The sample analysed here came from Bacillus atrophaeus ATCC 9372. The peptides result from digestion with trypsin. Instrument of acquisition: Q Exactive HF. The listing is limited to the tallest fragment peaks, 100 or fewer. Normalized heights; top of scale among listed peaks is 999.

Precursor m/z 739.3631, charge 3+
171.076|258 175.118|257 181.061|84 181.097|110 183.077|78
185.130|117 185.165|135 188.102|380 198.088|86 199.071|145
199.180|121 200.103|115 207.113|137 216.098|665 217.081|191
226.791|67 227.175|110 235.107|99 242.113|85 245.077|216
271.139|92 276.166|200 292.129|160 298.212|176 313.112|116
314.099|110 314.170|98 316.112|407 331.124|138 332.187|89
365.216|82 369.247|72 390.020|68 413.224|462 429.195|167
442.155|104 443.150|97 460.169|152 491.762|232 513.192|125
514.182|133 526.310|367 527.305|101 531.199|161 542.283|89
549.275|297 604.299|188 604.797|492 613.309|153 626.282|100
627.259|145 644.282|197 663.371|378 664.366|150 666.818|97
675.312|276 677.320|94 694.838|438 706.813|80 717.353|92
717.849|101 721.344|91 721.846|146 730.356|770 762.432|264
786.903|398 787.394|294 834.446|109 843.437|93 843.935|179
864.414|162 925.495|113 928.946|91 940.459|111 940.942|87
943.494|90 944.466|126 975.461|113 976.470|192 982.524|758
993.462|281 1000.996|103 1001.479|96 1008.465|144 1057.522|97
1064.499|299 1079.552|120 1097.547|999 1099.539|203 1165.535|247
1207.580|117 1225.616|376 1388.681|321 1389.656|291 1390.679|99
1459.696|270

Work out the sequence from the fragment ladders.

In neutral form, the 3+ precursor at m/z 739.3631 has a mass of 2215.067 Da.

y ladder, starting at 19.018 for water plus a proton, read from the C-terminus:
y1 175.118: +156.100 = R
y2 276.166: +101.048 = T
y3 413.224: +137.058 = H
y4 526.310: +113.086 = L/I
y5 663.371: +137.061 = H
y6 762.432: +99.061 = V
y7 925.495: +163.063 = Y
y8 982.524: +57.029 = G
y9 1097.547: +115.023 = tentatively D
y10 1225.616: +128.069 = Q
y11 1388.681: +163.065 = Y
Subtracting the last y ion from MH+: 827.39 = an unread stretch

b ladder, read from the N-terminal end, beginning with a proton (1.007):
b2 216.098: +215.091 = tentatively N + T, or Q + S, order unknown
b3 331.124: +115.026 = D
b4 460.169: +129.045 = E
b5 531.199: +71.030 = A
b6 644.282: +113.083 = L/I

Joining the ladders at b 644.282 and y 1388.681: 184.12 = tentatively A + L/I, order unknown

Sequence with mass gaps: [215.091]DEAL[184.12]YQ[115.023]GYVHLHTR. Leu and Ile weigh the same, so both are written L.

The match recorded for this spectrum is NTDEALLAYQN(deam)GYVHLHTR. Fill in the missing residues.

215.091 = NT (calculated 215.091)
184.12 = LA (calculated 184.121)
115.023 = N(deam) (calculated 115.027)
Total: 2215.066 Da calculated, 2215.067 Da from the precursor.

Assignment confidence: 99%
Annotated peaks: 175.12: y1, 185.13: AL internal, 188.10: a2, 198.09: b2-H2O, 199.07: b2-NH3, 199.18: LL-CO internal, 207.11: y3^2, 216.10: b2, 217.08: TD internal, 227.18: LL internal, 235.11: AY internal, 245.08: DE internal, 276.17: y2, 292.13: YQ internal, 298.21: ALL internal, 313.11: b3-H2O, 314.10: b3-NH3, 314.17: EAL internal, 316.11: DEA internal, 331.12: b3, 332.19: y5^2, 369.25: ALLA internal, 413.22: y3, 429.20: DEAL internal, 442.16: b4-H2O, 460.17: b4, 491.76: y8^2, 513.19: b5-H2O, 514.18: b5-NH3, 526.31: y4, 531.20: b5, 549.28: y9^2, 604.30: y10-H2O^2, 604.80: y10-NH3^2, 613.31: y10^2, 626.28: b6-H2O, 627.26: b6-NH3, 644.28: b6, 663.37: y5, 694.84: y11^2, 721.34: y12-H2O^2, 721.85: y12-NH3^2, 730.36: y12^2, 762.43: y6, 786.90: y13^2, 834.45: y14-H2O^2, 843.44: y14^2, 843.94: y14^2 M+1, 925.50: y7, 943.49: y16^2, 982.52: y8, 1001.00: y17^2, 1079.55: y9-H2O, 1097.55: y9, 1207.58: y10-H2O, 1225.62: y10, 1388.68: y11, 1459.70: y12